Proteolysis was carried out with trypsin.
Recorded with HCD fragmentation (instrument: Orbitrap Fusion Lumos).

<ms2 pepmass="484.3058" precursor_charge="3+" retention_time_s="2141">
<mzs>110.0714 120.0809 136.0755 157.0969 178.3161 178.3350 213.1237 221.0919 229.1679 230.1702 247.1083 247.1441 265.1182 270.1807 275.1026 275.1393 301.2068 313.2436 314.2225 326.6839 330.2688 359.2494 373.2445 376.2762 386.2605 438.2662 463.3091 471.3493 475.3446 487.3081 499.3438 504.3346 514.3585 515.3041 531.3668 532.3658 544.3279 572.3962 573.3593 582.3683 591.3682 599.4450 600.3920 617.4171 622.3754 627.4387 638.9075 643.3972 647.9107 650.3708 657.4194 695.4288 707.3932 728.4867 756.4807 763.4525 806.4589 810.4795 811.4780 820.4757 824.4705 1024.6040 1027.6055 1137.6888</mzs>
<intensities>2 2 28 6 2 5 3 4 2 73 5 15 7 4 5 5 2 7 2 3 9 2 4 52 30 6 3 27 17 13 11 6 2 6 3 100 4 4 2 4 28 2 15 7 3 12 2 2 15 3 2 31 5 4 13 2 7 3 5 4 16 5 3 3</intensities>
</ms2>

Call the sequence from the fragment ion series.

The 3+ precursor at m/z 484.3058 corresponds to a neutral mass of 1449.896 Da.

Series: y; read from: C-terminus; start: water plus a proton (19.018):
y1 376.2762: +357.2584 = K(+229.16)
y2 475.3446: +99.0684 = V
y3 532.3658: +57.0212 = G
y4 695.4288: +163.0630 = Y
y5 824.4705: +129.0417 = E
Step from the last y ion to MH+: 626.43 = an unresolved gap

b series from the N-terminal end, starting value H+ (1.007):
b(n) 157.0969: +156.0896 = maybe R, or G + V; order not shown
b(n) 270.1807: +113.0838 = L/I
b(n) 627.4387: +357.2580 = K(+229.16)
b(n) 756.4807: +129.0420 = E

Sequence with mass gaps: [156.0896 Da]LK[TMT6plex]EYGVK[TMT6plex]. Read L as L or I.

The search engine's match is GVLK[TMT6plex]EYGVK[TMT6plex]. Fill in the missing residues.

156.0896 = GV (calculated 156.090)
Total: 1449.896 Da calculated, 1449.896 Da from the precursor.

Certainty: 99%
Fragment ions: 136.08 [imm. Y], 157.10 [b2], 221.09 [internal-YG], 230.17 [tag ion], 270.18 [b3], 314.22 [b4^2], 359.25 [y1-NH3], 376.28 [y1], 471.35 [internal-LK[TMT6plex]], 475.34 [y2], 487.31 [internal-K[TMT6plex]E], 514.36 [y3-H2O], 532.37 [y3], 582.37 [y6-H2O^2], 591.37 [y6^2], 599.45 [a4], 600.39 [internal-LK[TMT6plex]E], 627.44 [b4], 638.91 [y7-H2O^2], 647.91 [y7^2], 650.37 [internal-K[TMT6plex]EY], 695.43 [y4], 707.39 [internal-K[TMT6plex]EYG], 728.49 [a5], 756.48 [b5], 763.45 [internal-LK[TMT6plex]EY], 806.46 [y5-H2O], 824.47 [y5]